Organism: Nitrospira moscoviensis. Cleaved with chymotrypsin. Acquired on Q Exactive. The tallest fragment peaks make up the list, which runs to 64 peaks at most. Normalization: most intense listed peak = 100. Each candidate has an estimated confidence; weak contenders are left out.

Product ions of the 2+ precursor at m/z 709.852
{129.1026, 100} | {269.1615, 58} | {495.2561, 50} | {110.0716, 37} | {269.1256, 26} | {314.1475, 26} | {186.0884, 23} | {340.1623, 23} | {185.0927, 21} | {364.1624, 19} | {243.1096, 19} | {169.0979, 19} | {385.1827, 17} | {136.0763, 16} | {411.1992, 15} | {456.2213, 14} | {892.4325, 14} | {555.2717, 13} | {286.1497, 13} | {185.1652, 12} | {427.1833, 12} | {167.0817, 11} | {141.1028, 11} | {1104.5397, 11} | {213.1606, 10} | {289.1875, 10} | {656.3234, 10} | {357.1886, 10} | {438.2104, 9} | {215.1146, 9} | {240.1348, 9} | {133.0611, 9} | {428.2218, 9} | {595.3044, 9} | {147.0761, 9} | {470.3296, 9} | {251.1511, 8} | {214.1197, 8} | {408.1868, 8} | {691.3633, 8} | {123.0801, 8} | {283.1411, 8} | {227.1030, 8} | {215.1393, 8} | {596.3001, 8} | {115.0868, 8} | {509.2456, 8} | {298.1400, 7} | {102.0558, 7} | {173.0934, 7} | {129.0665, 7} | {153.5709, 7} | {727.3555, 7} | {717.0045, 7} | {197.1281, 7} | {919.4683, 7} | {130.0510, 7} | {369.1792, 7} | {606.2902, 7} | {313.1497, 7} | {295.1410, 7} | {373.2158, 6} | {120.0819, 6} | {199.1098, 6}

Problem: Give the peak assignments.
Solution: imm. E (102.0558), imm. F (120.0819), b2 (129.0665), b3 (186.0884), a4 (215.1146), b4 (243.1096), a5 (286.1497), b5 (314.1475), a6 (357.1886), b6 (385.1827), b7-H2O (438.2104), b7 (456.2213), b8-H2O (509.2456), y5 (595.3044), y8 (892.4325)

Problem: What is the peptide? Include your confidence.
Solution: {"AGGGAAAAPAEEKTAF": "99%"}

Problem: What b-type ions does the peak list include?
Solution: b2, b3, b4, b5, b6 and b7.